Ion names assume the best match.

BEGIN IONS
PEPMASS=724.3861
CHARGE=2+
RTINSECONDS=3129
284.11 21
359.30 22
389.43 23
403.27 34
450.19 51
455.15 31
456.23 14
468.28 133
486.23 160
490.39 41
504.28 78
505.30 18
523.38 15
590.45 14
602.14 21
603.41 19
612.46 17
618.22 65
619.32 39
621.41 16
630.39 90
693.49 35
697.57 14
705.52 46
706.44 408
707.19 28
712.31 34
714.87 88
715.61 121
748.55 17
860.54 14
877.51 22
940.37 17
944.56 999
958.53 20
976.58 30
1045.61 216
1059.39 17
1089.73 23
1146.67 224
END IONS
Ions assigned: 284.11 b3-H2O+; 389.43 y3+; 403.27 b4+; 486.23 b5-H2O+; 490.39 y4+; 504.28 b5+; 505.30 b5+ 13C; 603.41 y5+; 630.39 y11++; 715.61 p-H2O++; 944.56 y8+; 958.53 b9+; 1045.61 y9+; 1146.67 y10+
Plausible peptides:
* STITTPDELTTLR (confidence 99%)
Molecular formula: C61H106N16O24; Precursor neutral mass: 1446.758 Da; Order not shown by the fragments: S1-T2, P6-E8, T11-R13

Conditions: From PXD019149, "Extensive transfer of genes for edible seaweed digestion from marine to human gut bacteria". Sample species: Bacteroides thetaiotaomicron. Conditions of this sample: strain: 3731. The sample was digested using trypsin. Mass spectrometer LTQ Orbitrap Classic, fragmentation CID. Fragments were measured at unit resolution, so match them within 0.5 m/z.